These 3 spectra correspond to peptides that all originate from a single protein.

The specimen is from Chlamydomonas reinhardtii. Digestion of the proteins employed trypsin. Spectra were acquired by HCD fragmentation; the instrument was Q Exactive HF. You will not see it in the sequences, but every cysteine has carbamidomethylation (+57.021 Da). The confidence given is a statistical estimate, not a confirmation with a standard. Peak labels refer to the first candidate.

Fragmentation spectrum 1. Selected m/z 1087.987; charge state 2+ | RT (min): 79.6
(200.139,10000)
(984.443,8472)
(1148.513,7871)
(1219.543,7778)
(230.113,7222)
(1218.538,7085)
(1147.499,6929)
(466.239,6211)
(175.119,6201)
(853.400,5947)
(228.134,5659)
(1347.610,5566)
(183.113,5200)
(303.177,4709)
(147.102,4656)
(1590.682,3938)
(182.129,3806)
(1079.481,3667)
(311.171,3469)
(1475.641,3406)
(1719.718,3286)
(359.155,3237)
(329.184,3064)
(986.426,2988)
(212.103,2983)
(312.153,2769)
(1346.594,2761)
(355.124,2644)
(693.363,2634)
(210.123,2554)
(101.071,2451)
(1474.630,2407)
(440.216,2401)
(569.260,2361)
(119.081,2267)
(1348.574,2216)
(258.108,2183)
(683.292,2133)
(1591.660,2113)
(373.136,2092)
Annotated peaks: 175.119 y1 | 303.177 y2 | 466.239 y3 | 693.363 y5 | 853.400 y6 | 984.443 y7 | 1147.499 y8 | 1218.538 y9 | 1346.594 y10 | 228.134 b2 | 329.184 b3 | 210.123 b2-H2O | 311.171 b3-H2O | 312.153 b3-NH3 | 440.216 b4-NH3 | 569.260 b5-NH3 | 683.292 b6-H2O | 101.071 a1 | 200.139 a2 | 1079.481 precursor-NH3++ | 212.103 internal-TQ-H2O | 230.113 internal-TQ | 258.108 internal-QE | 355.124 internal-QED-H2O | 359.155 internal-TQE | 373.136 internal-QED | 1219.543 y9 13C
Likeliest peptide: QVTQEDQQAYMCNLYQR
Confidence: 99%

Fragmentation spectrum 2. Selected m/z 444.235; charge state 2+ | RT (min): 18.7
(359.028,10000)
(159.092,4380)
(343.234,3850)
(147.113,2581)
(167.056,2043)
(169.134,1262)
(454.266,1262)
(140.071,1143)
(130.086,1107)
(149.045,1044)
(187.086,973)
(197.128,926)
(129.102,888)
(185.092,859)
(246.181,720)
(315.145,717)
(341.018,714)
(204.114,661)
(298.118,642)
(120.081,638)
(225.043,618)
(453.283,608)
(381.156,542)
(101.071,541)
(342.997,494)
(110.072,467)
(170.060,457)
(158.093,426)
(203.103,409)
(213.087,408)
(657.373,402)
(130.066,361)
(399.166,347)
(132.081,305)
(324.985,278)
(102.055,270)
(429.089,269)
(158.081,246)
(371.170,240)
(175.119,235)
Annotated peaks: 147.113 y1 | 246.181 y2 | 343.234 y3 | 657.373 y5 | 129.102 y1-H2O | 130.086 y1-NH3 | 453.283 y4-H2O | 454.266 y4-NH3 | 213.087 b2-H2O | 399.166 b3-H2O | 102.055 a1 | 203.103 a2 | 101.071 imm. Q | 159.092 imm. W
Likeliest peptide: ETWQPVK
Confidence: 99%

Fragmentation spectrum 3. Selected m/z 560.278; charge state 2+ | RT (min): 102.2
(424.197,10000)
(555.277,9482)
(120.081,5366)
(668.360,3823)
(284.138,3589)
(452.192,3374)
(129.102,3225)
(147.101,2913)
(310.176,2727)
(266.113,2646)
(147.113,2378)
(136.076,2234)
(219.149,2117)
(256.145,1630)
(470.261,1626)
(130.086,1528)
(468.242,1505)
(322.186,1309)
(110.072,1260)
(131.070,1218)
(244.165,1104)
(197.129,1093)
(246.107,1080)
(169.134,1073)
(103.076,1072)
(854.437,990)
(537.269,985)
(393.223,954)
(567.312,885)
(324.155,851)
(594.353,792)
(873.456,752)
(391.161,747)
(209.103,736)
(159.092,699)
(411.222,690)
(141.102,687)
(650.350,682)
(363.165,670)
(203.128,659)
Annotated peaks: 147.113 y1 | 310.176 y2 | 411.222 y3 | 468.242 y4 | 555.277 y5 | 668.360 y6 | 854.437 y7 | 266.113 b3 | 452.192 b4 | 129.102 y1-H2O | 130.086 y1-NH3 | 537.269 y5-H2O | 650.350 y6-H2O | 424.197 a4 | 246.107 internal-SGT | 256.145 internal-PW-CO | 284.138 internal-PW | 136.076 imm. Y | 159.092 imm. W
Likeliest peptide: [Gln->pyro-Glu]-QGPWLSGTYK
Confidence: 99%

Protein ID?
Uncharacterized protein (CHLRE_10g450450v5, A0A2K3DB52).

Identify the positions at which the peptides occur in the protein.
QGPWLSGTYK (377-386), ETWQPVK (475-481), QVTQEDQQAYMCNLYQR (482-498).

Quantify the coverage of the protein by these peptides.
Of 524 residues, they cover 34 (6%).